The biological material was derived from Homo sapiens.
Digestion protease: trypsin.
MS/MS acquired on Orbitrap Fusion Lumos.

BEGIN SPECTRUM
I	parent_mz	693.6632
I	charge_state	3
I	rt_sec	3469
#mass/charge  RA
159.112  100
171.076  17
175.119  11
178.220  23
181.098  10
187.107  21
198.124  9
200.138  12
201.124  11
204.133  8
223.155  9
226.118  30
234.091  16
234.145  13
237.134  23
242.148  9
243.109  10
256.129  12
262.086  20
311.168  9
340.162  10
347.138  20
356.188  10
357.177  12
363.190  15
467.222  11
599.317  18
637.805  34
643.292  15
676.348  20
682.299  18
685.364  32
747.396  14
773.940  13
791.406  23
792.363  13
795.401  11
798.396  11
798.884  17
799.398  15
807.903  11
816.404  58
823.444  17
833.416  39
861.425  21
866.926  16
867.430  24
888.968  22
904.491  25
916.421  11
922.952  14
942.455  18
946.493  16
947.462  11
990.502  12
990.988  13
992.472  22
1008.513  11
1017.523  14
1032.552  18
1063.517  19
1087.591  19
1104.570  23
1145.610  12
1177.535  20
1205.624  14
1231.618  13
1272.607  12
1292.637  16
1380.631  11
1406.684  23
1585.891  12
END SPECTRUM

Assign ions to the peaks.
159.112: a2
187.107: b2
234.145: y2
340.162: internal-PQN
347.138: b3
599.317: y5
807.903: y15-NH3++
816.404: y15++
833.416: y7
866.926: y16++
867.430: y16++ isotope
946.493: y8
1017.523: y9
1104.570: y10
1205.624: y11
1292.637: y12
1406.684: y13

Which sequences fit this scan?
{"SVC[+57.0215]TPQNSTSALSFHDLSK": "99%"}

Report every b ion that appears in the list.
b2 and b3.

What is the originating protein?
Bridge-like lipid transfer protein family member 1 (BLTP1, Q2LD37), residues 2528 to 2546.

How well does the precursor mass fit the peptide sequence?
m/z (calc) = 693.6652; error = -2.9 ppm.